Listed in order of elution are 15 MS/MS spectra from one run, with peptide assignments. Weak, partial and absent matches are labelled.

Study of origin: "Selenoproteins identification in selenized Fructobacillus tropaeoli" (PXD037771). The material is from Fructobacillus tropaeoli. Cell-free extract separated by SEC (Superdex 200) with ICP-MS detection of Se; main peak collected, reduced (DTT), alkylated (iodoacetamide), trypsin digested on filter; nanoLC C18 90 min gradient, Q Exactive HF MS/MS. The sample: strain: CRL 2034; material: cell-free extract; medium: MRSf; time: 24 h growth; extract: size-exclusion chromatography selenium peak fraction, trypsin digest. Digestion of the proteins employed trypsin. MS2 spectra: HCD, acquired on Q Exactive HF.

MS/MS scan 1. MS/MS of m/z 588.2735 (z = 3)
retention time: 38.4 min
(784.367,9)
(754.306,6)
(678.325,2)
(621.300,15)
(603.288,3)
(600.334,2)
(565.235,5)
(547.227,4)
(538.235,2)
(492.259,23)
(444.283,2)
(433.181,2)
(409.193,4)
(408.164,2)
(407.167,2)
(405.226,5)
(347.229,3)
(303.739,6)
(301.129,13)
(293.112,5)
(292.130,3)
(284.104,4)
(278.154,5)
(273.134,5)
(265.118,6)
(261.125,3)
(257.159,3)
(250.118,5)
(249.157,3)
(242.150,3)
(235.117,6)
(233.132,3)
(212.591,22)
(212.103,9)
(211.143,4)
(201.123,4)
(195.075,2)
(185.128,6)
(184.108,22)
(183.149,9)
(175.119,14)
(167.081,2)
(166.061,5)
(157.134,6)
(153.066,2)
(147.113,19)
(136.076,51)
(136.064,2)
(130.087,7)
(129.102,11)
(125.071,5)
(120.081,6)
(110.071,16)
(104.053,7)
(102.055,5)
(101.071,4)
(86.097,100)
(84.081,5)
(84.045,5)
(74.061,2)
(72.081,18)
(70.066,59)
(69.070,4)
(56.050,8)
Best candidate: YHPHGDSAIYESMVR selected as M+1 (secure)
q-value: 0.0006
Fragment ions: y1 (175.119); y3 (405.226); y4 (492.259); y5 (621.300); y6 (784.367); b2 (301.129); b8^2+ (433.181); y2-17 (257.159); y5-18 (603.288); a2 (273.134); int(AI-28) (157.134); int(AI) (185.128); int(HP) (235.117); int(YE-28) (265.118); int(YE) (293.112); int(PHGD) (407.167); int(PHGDSA) (565.235); immonium P (70.066); immonium V (72.081); immonium E-18 (84.045); immonium L/I (86.097); immonium E (102.055); immonium M (104.053); immonium H (110.071); immonium Y (136.076)

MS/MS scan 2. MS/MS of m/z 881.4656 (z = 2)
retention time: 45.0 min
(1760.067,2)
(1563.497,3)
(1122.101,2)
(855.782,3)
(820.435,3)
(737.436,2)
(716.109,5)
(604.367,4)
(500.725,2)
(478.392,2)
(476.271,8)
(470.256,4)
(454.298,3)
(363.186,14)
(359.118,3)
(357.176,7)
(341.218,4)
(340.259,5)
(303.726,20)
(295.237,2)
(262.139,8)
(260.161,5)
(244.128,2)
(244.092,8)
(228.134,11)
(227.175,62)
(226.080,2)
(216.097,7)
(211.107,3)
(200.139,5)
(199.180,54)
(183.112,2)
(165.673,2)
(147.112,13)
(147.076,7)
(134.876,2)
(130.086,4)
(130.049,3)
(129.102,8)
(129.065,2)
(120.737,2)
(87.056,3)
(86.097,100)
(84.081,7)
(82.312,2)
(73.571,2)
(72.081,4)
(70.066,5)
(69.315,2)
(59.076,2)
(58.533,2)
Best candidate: LLINEDGSVTDKLTDK selected as M+1 (secure)
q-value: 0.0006
Fragment ions: y1 (147.112); y2 (262.139); y3 (363.186); y4 (476.271); y5 (604.367); y7 (820.435); b2 (227.175); b3 (340.259); b4 (454.298); y1-18 (129.102); y1-17 (130.086); y2-18 (244.128); a2 (199.180); int(IN-28) (200.139); int(NE-28) (216.097); int(NE-18) (226.080); int(IN) (228.134); int(NE) (244.092); int(LIN) (341.218); int(INE) (357.176); int(NED) (359.118); int(LINE) (470.256); immonium V (72.081); immonium K-17 (84.081); immonium L/I (86.097); immonium N (87.056)

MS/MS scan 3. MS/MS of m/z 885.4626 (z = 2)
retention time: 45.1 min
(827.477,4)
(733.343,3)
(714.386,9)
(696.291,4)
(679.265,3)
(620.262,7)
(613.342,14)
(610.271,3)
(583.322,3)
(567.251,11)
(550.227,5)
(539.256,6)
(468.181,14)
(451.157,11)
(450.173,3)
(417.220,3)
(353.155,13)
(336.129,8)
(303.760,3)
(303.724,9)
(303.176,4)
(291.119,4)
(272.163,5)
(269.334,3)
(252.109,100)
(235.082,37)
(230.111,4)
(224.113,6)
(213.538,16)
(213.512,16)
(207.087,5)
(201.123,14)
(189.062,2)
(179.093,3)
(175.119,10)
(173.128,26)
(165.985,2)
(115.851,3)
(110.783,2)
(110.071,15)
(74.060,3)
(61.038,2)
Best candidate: NHTDVEFVITPVNQR selected as M+1 (probable)
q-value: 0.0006
Fragment ions: y1 (175.119); y2 (303.176); y3 (417.220); y5 (613.342); y6 (714.386); y7 (827.477); b2 (252.109); b3 (353.155); b4 (468.181); b5 (567.251); b6 (696.291); b2-17 (235.082); b3-17 (336.129); b4-18 (450.173); b4-17 (451.157); b5-17 (550.227); b6-17 (679.265); a2 (224.113); a5 (539.256); immonium T (74.060); immonium H (110.071)

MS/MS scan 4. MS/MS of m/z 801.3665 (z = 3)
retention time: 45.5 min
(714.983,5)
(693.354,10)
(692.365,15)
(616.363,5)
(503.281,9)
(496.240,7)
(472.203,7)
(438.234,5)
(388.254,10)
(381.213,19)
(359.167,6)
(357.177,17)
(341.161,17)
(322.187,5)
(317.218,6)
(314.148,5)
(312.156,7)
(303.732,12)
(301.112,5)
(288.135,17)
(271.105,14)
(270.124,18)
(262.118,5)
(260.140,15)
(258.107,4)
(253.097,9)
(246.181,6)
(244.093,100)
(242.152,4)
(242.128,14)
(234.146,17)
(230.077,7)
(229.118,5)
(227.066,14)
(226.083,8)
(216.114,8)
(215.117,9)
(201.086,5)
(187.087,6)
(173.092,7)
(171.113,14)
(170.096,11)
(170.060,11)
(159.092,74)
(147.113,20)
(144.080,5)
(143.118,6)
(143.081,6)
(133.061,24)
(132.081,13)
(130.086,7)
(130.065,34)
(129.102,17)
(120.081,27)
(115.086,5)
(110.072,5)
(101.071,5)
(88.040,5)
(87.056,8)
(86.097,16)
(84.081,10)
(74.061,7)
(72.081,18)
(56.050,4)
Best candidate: WTAADNFTSATDEN(deam)GKPVDFSK (favoured); WTAADN(deam)FTSATDENGKPVDFSK (outside chance)
Fragment ions for the first candidate: y1 (147.113); y1^2+ (74.061); y2 (234.146); y3 (381.213); y4 (496.240); y6 (692.365); b2 (288.135); b3 (359.167); y1-18 (129.102); y1-17 (130.086); b2-18 (270.124); b3-18 (341.161); a2 (260.140); int(AAD) (258.107); int(ADN) (301.112); int(PVD) (312.156); immonium V (72.081); immonium K-17 (84.081); immonium N (87.056); immonium D (88.040); immonium F (120.081); immonium W (159.092)

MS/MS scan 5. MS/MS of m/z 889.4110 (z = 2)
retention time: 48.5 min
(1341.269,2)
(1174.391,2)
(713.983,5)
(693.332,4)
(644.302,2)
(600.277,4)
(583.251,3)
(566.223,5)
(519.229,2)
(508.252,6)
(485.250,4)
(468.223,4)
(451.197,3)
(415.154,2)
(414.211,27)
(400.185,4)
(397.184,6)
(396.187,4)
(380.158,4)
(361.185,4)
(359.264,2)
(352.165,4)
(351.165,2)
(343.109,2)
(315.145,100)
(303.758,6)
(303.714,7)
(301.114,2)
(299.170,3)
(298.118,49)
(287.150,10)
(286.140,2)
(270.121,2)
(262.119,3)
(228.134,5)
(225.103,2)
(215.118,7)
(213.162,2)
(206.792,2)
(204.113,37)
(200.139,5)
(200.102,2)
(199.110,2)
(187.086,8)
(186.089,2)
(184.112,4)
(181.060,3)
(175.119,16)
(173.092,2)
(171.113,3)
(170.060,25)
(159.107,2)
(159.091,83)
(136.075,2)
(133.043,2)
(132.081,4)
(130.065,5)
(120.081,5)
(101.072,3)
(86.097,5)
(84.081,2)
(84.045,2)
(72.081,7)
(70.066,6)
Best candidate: WQVADPTDATGQFADR (secure)
Precursor error: +0.4 ppm | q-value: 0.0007
Fragment ions: y1 (175.119); y3 (361.185); y4 (508.252); y6 (693.332); b2 (315.145); b3 (414.211); b4 (485.250); b5 (600.277); b2-17 (298.118); b3-17 (397.184); b4-17 (468.223); b5-17 (583.251); a2 (287.150); int(VA) (171.113); int(AT) (173.092); int(GQ) (186.089); int(QV-28) (200.139); int(QV) (228.134); int(VAD) (286.140); int(QVA) (299.170); immonium P (70.066); immonium V (72.081); immonium Q-17 (84.045); immonium Q (101.072); immonium F (120.081); immonium W (159.091)

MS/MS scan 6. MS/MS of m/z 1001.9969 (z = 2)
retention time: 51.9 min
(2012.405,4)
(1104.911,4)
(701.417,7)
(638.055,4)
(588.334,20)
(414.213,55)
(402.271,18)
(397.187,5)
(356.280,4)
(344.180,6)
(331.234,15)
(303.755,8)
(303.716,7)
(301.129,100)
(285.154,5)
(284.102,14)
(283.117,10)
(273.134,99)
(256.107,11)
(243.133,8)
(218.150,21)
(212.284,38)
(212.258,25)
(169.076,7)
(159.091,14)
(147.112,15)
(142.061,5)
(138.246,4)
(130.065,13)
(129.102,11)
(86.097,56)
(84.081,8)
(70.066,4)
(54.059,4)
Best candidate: NWIETGSNNQSALGEALAK (probable)
Precursor error: +1.8 ppm | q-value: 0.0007
Fragment ions: y1 (147.112); y2 (218.150); y3 (331.234); y4 (402.271); y6 (588.334); y7 (701.417); b2 (301.129); b3 (414.213); y1-18 (129.102); b2-18 (283.117); b2-17 (284.102); b3-17 (397.187); a2 (273.134); int(IE) (243.133); int(IET) (344.180); immonium K-17 (84.081); immonium L/I (86.097); immonium W (159.091)

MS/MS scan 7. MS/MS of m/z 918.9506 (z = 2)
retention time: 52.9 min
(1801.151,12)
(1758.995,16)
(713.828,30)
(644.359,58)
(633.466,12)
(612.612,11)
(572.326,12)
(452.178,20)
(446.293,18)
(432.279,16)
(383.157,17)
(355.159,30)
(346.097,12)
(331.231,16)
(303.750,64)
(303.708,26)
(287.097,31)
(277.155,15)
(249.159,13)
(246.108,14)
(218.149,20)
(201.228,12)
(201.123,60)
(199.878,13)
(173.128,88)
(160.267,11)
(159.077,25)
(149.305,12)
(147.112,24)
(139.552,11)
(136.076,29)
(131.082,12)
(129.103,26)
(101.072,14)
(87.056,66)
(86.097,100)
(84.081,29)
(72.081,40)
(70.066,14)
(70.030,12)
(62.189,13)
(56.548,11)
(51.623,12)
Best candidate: SLNN(deam)GIYLSDDPDTLAK (uncertain); SLN(deam)NGIYLSDDPDTLAK (outside chance)
Fragment ions for the first candidate: y1 (147.112); y2 (218.149); y3 (331.231); y4 (432.279); y6 (644.359); b2 (201.123); y1-18 (129.103); a2 (173.128); int(NN(deam)G) (287.097); immonium P (70.066); immonium K-17 (84.081); immonium L/I (86.097); immonium N (87.056); immonium Y (136.076)

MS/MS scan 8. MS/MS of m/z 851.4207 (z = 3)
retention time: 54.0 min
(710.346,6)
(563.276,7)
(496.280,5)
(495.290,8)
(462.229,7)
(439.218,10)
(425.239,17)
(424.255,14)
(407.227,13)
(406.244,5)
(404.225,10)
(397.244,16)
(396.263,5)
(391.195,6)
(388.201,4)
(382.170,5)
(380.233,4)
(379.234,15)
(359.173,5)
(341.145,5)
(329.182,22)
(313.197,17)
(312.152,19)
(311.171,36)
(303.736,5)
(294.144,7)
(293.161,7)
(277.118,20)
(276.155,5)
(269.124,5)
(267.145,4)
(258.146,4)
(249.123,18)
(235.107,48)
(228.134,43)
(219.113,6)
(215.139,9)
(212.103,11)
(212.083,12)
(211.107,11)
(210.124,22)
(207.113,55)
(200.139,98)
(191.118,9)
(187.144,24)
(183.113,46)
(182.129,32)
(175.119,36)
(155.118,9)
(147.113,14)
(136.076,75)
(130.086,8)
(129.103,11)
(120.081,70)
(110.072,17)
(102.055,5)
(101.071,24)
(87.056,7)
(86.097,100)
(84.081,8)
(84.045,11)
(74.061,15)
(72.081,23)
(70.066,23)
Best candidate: QVTIAGPNFSVAHDQQFFTATDR selected as M+2 (probable)
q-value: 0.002
Fragment ions: y1 (175.119); y3 (391.195); y4 (462.229); y5 (563.276); y6 (710.346); b2 (228.134); b3 (329.182); b2-18 (210.124); b2-17 (211.107); b3-18 (311.171); b3-17 (312.152); b4-18 (424.255); b4-17 (425.239); b5-18 (495.290); b5-17 (496.280); a1 (101.071); a2 (200.139); int(TI-28) (187.144); int(FS-28) (207.113); int(PN) (212.103); int(TI) (215.139); int(FS) (235.107); int(FT) (249.123); int(SVA) (258.146); int(GPN) (269.124); int(PNF) (359.173); immonium P (70.066); immonium V (72.081); immonium T (74.061); immonium Q-17 (84.045); immonium L/I (86.097); immonium N (87.056); immonium H (110.072); immonium F (120.081)

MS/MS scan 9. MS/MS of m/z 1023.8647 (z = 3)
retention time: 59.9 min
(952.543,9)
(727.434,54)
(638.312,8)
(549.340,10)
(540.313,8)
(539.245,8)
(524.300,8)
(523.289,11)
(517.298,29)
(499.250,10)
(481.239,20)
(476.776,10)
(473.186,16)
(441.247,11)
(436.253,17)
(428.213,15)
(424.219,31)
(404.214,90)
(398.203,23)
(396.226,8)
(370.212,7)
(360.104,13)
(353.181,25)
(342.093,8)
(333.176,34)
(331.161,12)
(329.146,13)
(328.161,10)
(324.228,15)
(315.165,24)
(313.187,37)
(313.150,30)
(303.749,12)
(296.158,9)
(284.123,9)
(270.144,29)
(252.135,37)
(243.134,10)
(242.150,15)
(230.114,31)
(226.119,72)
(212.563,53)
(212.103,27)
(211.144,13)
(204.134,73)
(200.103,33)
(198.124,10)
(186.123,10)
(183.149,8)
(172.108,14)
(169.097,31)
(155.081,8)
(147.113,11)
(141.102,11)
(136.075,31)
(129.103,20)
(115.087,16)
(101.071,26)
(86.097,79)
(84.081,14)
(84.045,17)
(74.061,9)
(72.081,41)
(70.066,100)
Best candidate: QAIGAVDNVIIEDDPATQTYPQPLLAEGK selected as M+3 (probable)
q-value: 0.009
Fragment ions: y1 (147.113); y1^2+ (74.061); y2 (204.134); y3 (333.176); y4 (404.214); y5 (517.298); y7 (727.434); y9 (952.543); y9^2+ (476.776); b2 (200.103); b3 (313.187); b4 (370.212); b5 (441.247); b6 (540.313); y1-18 (129.103); y2-18 (186.123); y3-18 (315.165); b3-17 (296.158); b4-17 (353.181); b5-17 (424.219); b6-17 (523.289); b7-17 (638.312); a1 (101.071); a2 (172.108); int(PA-28) (141.102); int(PA) (169.097); int(PL-28) (183.149); int(PQ-28) (198.124); int(PL) (211.144); int(TQ-18) (212.103); int(PQ) (226.119); int(TQ) (230.114); int(AIG) (242.150); int(IE) (243.134); int(PAT-18) (252.135); int(PAT) (270.144); int(DPA) (284.123); int(TQT-18) (313.150); int(PLL) (324.228); int(VDN) (329.146); int(TQT) (331.161); int(EDD-18) (342.093); int(EDD) (360.104); int(PATQ) (398.203); int(VDNV) (428.213); int(PQPL) (436.253); int(IEDD) (473.186); int(PATQT) (499.250); int(PQPLL) (549.340); immonium P (70.066); immonium V (72.081); immonium E-18 (84.045); immonium K-17 (84.081); immonium L/I (86.097); immonium Y (136.075)

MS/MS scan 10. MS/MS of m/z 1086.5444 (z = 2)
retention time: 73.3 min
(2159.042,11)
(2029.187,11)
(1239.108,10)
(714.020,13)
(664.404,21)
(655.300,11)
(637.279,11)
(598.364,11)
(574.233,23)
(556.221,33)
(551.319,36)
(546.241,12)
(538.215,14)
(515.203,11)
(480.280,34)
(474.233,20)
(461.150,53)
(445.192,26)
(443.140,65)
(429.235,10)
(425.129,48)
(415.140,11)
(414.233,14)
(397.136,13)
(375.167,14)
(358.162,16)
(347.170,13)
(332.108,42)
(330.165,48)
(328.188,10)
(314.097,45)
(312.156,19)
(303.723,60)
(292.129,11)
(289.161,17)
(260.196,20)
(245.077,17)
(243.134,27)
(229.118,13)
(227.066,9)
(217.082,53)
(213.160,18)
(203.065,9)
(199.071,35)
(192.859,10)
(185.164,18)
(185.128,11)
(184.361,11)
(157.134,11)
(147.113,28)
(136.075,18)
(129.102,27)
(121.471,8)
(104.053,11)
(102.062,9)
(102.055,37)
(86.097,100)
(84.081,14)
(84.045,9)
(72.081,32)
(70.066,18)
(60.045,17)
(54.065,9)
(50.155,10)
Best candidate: EDSELVDSAADYLVIAGYIK selected as M+1 (probable)
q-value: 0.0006
Fragment ions: y1 (147.113); y2 (260.196); y4 (480.280); y5 (551.319); y6 (664.404); b2 (245.077); b3 (332.108); b4 (461.150); b5 (574.233); y1-18 (129.102); b2-18 (227.066); b3-18 (314.097); b4-18 (443.140); b5-18 (556.221); b6-18 (655.300); a1 (102.055); a2 (217.082); a5 (546.241); int(IA-28) (157.134); int(IA) (185.128); int(LV-28) (185.164); int(DS) (203.065); int(LV) (213.160); int(EL) (243.134); int(AGY) (292.129); int(SEL-18) (312.156); int(LVD) (328.188); int(SEL) (330.165); int(SELV) (429.235); int(DSEL) (445.192); immonium S (60.045); immonium V (72.081); immonium E-18 (84.045); immonium K-17 (84.081); immonium L/I (86.097); immonium Y (136.075)

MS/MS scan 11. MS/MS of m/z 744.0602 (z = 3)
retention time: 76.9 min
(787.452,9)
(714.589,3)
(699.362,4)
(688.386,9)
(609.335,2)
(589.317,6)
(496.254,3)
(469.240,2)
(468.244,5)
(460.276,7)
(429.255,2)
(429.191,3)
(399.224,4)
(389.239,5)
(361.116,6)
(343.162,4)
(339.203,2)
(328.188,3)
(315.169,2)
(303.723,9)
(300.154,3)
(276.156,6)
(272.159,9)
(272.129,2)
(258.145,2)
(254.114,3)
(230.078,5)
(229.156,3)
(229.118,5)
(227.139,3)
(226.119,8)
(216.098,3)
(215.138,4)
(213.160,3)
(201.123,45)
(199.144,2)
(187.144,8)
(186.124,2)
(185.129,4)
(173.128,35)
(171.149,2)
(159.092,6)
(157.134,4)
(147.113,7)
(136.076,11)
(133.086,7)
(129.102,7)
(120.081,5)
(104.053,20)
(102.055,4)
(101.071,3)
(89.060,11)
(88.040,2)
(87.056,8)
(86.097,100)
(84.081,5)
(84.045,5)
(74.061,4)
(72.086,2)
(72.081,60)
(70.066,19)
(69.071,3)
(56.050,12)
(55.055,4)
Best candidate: SLAPSSLTNVMNDIVVEAIEK (probable)
Precursor error: +1.1 ppm | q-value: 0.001
Fragment ions: y1 (147.113); y1^2+ (74.061); y2 (276.156); y3 (389.239); y4 (460.276); y5 (589.317); y6 (688.386); y7 (787.452); b2 (201.123); b3 (272.159); y1-18 (129.102); y2-18 (258.145); a2 (173.128); int(LA-28) (157.134); int(VV-28) (171.149); int(LA) (185.129); int(LT-28) (187.144); int(VV) (199.144); int(IV) (213.160); int(LT) (215.138); int(TN) (216.098); int(DI) (229.118); int(ND) (230.078); int(VEA) (300.154); int(DIV) (328.188); int(NDI) (343.162); int(MND) (361.116); int(VVEA) (399.224); immonium P (70.066); immonium V (72.081); immonium E-18 (84.045); immonium K-17 (84.081); immonium L/I (86.097); immonium N (87.056); immonium D (88.040); immonium E (102.055); immonium M (104.053)

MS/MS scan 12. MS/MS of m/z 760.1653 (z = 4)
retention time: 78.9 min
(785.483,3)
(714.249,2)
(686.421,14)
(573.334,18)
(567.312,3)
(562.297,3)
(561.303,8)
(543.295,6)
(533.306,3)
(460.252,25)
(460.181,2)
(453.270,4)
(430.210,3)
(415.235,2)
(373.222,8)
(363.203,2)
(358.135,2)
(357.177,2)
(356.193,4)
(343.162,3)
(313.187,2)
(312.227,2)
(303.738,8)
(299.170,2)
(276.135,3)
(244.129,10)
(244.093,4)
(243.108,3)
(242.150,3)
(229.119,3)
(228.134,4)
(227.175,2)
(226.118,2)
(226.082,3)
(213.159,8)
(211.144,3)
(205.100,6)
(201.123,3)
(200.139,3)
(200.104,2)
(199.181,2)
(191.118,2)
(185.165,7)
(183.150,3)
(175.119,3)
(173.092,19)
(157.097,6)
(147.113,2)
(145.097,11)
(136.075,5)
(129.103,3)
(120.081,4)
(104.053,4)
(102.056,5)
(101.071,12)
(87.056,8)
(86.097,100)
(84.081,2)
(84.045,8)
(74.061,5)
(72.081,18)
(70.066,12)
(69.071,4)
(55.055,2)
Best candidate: TAAFGLPILENIDLNDQNIQAVIISPTR selected as M+1 (probable)
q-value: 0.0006
Fragment ions: y1 (175.119); y3 (373.222); y4 (460.252); y5 (573.334); y6 (686.421); y7 (785.483); b2 (173.092); b3 (244.129); b6 (561.303); y3-17 (356.193); b3-18 (226.118); b5-18 (430.210); b6-18 (543.295); a1 (74.061); a2 (145.097); a6 (533.306); int(LP-28) (183.150); int(VI-28) (185.165); int(IL-28) (199.181); int(QA) (200.104); int(NI-28) (200.139); int(IS) (201.123); int(LP) (211.144); int(VI) (213.159); int(EN-18) (226.082); int(IL) (227.175); int(NI) (228.134); int(ID) (229.119); int(IQ) (242.150); int(QN) (243.108); int(EN) (244.093); int(AFG) (276.135); int(QAV) (299.170); int(IQA) (313.187); int(NID) (343.162); int(LEN) (357.177); int(NDQ) (358.135); int(FGLP) (415.235); int(PILE) (453.270); int(PILEN) (567.312); immonium P (70.066); immonium V (72.081); immonium E-18 (84.045); immonium L/I (86.097); immonium N (87.056); immonium Q (101.071); immonium E (102.056); immonium F (120.081)

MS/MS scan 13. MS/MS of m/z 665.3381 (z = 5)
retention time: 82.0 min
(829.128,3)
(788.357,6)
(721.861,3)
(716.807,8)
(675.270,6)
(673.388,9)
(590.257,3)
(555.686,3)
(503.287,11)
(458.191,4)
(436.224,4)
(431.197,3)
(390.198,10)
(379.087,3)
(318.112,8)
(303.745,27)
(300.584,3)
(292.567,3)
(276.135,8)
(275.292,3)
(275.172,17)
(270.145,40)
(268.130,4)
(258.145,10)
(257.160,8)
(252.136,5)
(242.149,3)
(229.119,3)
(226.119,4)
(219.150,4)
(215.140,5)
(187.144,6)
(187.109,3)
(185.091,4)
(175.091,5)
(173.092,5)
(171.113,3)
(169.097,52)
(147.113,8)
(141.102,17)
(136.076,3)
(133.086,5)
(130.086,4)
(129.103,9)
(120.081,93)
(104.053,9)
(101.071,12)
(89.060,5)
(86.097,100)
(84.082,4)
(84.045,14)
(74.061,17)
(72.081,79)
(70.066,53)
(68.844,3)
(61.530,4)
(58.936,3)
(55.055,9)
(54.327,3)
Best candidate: MADLDEIFQQADFVVSALPATPSTTGLIDQK selected as M+1 (probable)
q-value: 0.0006
Fragment ions: y1 (147.113); y1^2+ (74.061); y2 (275.172); y3 (390.198); y4 (503.287); y6 (673.388); b3 (318.112); b4 (431.197); b6 (675.270); b7 (788.357); y1-18 (129.103); y1-17 (130.086); y2-18 (257.160); y2-17 (258.145); a2 (175.091); int(PA-28) (141.102); int(PA) (169.097); int(GL) (171.113); int(AT) (173.092); int(PS) (185.091); int(VS) (187.109); int(DL) (229.119); int(PAT-18) (252.136); int(PAT) (270.145); int(FQ) (276.135); immonium P (70.066); immonium V (72.081); immonium E-18 (84.045); immonium K-17 (84.082); immonium L/I (86.097); immonium Q (101.071); immonium M (104.053); immonium F (120.081)

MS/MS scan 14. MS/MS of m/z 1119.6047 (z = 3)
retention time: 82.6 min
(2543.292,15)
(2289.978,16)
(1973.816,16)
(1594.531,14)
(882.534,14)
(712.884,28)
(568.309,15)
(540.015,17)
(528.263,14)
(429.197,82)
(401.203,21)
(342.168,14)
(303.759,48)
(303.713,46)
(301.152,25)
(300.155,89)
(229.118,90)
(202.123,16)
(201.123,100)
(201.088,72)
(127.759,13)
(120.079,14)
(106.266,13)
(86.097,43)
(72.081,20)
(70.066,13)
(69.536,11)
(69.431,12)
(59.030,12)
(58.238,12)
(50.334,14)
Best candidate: DIAEVNSVLAGVETVLLLAKPENQNVSSSMVK selected as M+2 (uncertain)
Fragment ions: b2 (229.118); b3 (300.155); b4 (429.197); b5 (528.263); a2 (201.123); a4 (401.203); int(AE) (201.088); int(VNS) (301.152); immonium P (70.066); immonium V (72.081); immonium L/I (86.097)

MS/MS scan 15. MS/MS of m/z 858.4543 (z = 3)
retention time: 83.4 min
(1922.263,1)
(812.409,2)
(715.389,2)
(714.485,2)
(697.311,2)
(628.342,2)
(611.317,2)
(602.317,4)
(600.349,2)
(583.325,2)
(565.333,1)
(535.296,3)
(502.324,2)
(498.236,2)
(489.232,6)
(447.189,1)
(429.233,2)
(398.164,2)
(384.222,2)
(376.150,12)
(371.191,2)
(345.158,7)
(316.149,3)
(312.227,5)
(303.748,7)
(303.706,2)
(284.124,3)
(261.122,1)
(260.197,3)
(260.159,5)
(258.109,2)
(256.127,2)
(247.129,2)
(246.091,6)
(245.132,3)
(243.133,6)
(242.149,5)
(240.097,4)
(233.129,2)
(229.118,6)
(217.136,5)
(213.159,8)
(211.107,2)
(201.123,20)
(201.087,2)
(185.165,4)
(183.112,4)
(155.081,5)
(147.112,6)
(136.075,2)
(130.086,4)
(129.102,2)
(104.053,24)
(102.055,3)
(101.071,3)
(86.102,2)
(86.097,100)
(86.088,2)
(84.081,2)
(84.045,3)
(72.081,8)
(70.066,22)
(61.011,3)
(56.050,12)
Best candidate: EVPYDLIISDLMLPGEN(deam)GLEIIK selected as M+1 (uncertain); EVPYDLIISDLMLPGENGLEIIK selected as M+2 (outside chance)
Fragment ions for the first candidate: y1 (147.112); y2 (260.197); y4 (502.324); b2 (229.118); b4 (489.232); y1-18 (129.102); y1-17 (130.086); y11-18^2+ (583.325); b2-18 (211.107); b7-18 (812.409); a1 (102.055); a2 (201.123); int(PG) (155.081); int(LM-28) (217.136); int(PY-28) (233.129); int(LE) (243.133); int(LM) (245.132); int(PY) (261.122); int(PGE) (284.124); int(ISD) (316.149); int(PYD) (376.150); int(IISD) (429.233); int(SDLM) (447.189); int(PYDLI) (602.317); immonium P (70.066); immonium V (72.081); immonium E-18 (84.045); immonium K-17 (84.081); immonium L/I (86.097); immonium M (104.053); immonium Y (136.075)